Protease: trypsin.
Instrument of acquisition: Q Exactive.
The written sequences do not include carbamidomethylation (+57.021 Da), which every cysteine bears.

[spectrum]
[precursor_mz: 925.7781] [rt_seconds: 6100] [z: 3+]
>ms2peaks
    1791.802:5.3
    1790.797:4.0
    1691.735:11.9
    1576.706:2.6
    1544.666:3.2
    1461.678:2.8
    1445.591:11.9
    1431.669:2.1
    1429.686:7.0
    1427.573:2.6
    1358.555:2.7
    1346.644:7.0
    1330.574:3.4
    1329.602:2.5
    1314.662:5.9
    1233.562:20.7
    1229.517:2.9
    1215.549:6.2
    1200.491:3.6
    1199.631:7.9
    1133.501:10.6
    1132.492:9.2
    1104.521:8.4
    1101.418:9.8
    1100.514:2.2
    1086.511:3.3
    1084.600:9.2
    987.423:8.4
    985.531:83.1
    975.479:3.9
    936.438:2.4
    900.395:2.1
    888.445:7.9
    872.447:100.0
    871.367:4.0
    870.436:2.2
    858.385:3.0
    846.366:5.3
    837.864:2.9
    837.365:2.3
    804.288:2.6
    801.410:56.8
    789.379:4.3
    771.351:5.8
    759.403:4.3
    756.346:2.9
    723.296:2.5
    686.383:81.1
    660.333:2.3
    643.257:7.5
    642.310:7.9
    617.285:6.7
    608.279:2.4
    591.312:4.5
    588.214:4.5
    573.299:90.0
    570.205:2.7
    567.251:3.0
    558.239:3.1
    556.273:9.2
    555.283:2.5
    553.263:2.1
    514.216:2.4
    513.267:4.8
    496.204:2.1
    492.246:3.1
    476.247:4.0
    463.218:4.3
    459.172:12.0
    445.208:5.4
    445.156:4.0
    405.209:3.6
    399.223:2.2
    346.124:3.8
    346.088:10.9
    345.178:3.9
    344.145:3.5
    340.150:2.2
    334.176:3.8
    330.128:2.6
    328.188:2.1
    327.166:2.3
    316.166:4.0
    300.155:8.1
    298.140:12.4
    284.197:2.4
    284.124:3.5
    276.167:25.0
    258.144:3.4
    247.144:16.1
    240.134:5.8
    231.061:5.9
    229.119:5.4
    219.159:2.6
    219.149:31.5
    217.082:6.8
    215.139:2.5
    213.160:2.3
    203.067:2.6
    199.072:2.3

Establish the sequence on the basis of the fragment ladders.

Since the precursor at m/z 925.7781 has charge 3+, its neutral mass is 2774.312 Da.

Reading the y ions from the C-terminus, with water plus a proton (19.018) as the start:
y2 276.167: +257.149 = perhaps E + K, or R + T (order unknown)
y3 405.209: +129.042 = E
y4 476.247: +71.038 = A
y5 573.299: +97.052 = P
y6 686.383: +113.084 = L/I
y7 801.410: +115.027 = D
y8 872.447: +71.037 = A
y9 985.531: +113.084 = L/I
y10 1084.600: +99.069 = V
y11 1199.631: +115.031 = D
y12 1314.662: +115.031 = D
y13 1429.686: +115.024 = D
Last y -> MH+ (whole peptide): 1345.63 = a gap, not read here

Reading the b ions from the N-terminus, with a proton (1.007) as the start:
b2 247.144: +246.137 = perhaps F + V (order unknown)
b3 334.176: +87.032 = S
b4 463.218: +129.042 = E
b5 591.312: +128.094 = K
b7 759.403: +168.091 = perhaps A + P (order unknown)
b8 888.445: +129.042 = E
b9 975.479: +87.034 = S
b10 1104.521: +129.042 = E
b11 1233.562: +129.041 = E
b12 1346.644: +113.082 = L/I
b13 1461.678: +115.034 = D
b14 1576.706: +115.028 = D
b15 1691.735: +115.029 = D
b16 1790.797: +99.062 = V

These steps get as far as <gap 246.137>SEK<gap 168.091>ESEELDDDVLADLPAE<gap 257.149>, leaving the gaps open. Read L as L or I.

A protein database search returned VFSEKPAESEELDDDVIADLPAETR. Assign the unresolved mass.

Gap 246.137 -> VF (246.137)
Gap 168.091 -> PA (168.090)
Gap 257.149 -> TR (257.149)
Its calculated mass is 2774.313 Da, and the precursor gives 2774.312.

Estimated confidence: 0.99
Marked peaks: {"276.167": "y2", "405.209": "y3", "476.247": "y4", "573.299": "y5", "686.383": "y6", "801.410": "y7", "872.447": "y8", "985.531": "y9", "1084.600": "y10", "1199.631": "y11", "1314.662": "y12", "1429.686": "y13", "247.144": "b2", "334.176": "b3", "463.218": "b4", "591.312": "b5", "759.403": "b7", "888.445": "b8", "975.479": "b9", "1104.521": "b10", "1233.562": "b11", "617.285": "b11++", "1346.644": "b12", "1461.678": "b13", "1576.706": "b14", "1691.735": "b15", "846.366": "b15++", "1790.797": "b16", "555.283": "y5-H2O", "556.273": "y5-NH3", "316.166": "b3-H2O", "445.208": "b4-H2O", "870.436": "b8-H2O", "1086.511": "b10-H2O", "1215.549": "b11-H2O", "608.279": "b11-H2O++", "837.365": "b15-H2O++", "219.149": "a2", "199.072": "internal-SE-H2O", "203.067": "internal-DD-CO", "213.160": "internal-VI", "217.082": "internal-SE", "229.119": "internal-LD", "231.061": "internal-DD", "240.134": "internal-EK-H2O", "258.144": "internal-EK", "284.197": "internal-VIA", "298.140": "internal-PAE", "300.155": "internal-IAD", "327.166": "internal-SEK-H2O", "328.188": "internal-DVI", "330.128": "internal-DDV", "344.145": "internal-LDD", "345.178": "internal-SEK", "346.088": "internal-DDD", "346.124": "internal-ESE", "399.223": "internal-DVIA", "445.156": "internal-DDDV", "459.172": "internal-LDDD", "492.246": "internal-FSEK", "514.216": "internal-PAESE", "643.257": "internal-PAESEE", "837.864": "b15-H2O++ M+1", "1791.802": "b16 M+1"}